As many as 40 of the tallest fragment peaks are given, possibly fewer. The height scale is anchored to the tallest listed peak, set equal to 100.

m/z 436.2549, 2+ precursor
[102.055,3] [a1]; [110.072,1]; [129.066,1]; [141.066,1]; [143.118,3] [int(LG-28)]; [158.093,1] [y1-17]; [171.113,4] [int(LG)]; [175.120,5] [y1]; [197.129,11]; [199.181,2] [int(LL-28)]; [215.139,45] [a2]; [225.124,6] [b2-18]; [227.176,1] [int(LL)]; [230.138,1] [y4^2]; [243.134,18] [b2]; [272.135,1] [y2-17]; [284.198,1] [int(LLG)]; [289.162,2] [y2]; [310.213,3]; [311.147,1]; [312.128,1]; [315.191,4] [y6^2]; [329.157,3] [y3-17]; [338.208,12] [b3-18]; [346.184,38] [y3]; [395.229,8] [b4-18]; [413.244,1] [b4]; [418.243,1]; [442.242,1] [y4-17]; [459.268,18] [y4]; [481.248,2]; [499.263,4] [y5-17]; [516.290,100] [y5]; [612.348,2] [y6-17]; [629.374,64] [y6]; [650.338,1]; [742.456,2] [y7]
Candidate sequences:
  ELLGLGNR, probability 99%
Share of listed intensity explained: 94%; Bond coverage: 7 of 7; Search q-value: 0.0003; Source protein: Coenzyme F420 hydrogenase subunit alpha (fruA, Q6LXG9); Measured neutral mass: 870.495 Da; Order not shown by the fragments: none

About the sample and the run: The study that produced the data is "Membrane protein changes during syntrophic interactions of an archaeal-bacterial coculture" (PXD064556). Organisms in this study: Nitratidesulfovibrio vulgaris str. Hildenborough and Methanococcus maripaludis S2. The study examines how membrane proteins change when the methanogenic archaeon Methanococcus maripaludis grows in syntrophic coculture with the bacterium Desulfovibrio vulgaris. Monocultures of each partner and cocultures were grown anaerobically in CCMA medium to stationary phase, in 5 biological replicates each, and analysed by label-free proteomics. Sample details: treatment: monoculture; material: whole cells; medium: CCMA medium, anaerobic, 37 °C; time: stationary phase. Enzyme: trypsin. Instrument: Orbitrap Exploris 480 (fragmentation by HCD).